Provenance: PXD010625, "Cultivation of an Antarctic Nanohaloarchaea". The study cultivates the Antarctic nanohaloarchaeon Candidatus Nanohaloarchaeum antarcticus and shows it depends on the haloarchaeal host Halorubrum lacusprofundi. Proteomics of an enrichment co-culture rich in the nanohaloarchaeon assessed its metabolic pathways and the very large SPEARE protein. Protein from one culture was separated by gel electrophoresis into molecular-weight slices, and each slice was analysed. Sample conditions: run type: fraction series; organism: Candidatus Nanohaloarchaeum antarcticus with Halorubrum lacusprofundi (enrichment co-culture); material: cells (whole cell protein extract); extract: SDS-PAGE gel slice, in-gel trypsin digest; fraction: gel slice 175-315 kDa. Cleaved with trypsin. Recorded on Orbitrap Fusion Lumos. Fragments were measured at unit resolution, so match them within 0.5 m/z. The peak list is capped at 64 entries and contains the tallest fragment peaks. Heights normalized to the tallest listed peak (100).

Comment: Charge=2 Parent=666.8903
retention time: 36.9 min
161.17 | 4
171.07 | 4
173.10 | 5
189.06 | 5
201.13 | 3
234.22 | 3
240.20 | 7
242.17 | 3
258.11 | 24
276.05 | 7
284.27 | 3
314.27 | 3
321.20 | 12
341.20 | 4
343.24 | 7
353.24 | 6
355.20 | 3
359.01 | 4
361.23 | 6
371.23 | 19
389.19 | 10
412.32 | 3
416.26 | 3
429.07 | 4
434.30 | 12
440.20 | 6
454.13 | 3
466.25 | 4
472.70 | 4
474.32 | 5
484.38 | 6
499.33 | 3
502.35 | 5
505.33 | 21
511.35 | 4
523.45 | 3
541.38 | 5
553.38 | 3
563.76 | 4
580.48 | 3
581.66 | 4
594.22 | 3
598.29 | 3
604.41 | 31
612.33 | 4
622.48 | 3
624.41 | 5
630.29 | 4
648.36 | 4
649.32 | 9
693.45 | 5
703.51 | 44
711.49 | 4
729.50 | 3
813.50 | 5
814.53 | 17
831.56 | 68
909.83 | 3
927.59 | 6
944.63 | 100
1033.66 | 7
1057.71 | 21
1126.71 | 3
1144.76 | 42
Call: STSILQVVALSSK (near certain)
Elemental formula: C58H105N15O20 | Bonds covered: 10 of 12 | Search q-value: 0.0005
Peaks accounted for: 161.17 a2 | 171.07 b2-H2O | 189.06 b2 | 234.22 y2 | 258.11 b3-H2O | 321.20 y3 | 361.23 a4 | 371.23 b4-H2O | 389.19 b4 | 434.30 y4 | 474.32 a5 | 484.38 b5-H2O | 502.35 b5 | 505.33 y5 | 604.41 y6 | 612.33 b6-H2O | 630.29 b6 | 703.51 y7 | 711.49 b7-H2O | 729.50 b7 | 813.50 y8-H2O | 814.53 y8-NH3 | 831.56 y8 | 927.59 y9-NH3 | 944.63 y9 | 1057.71 y10 | 1126.71 y11-H2O | 1144.76 y11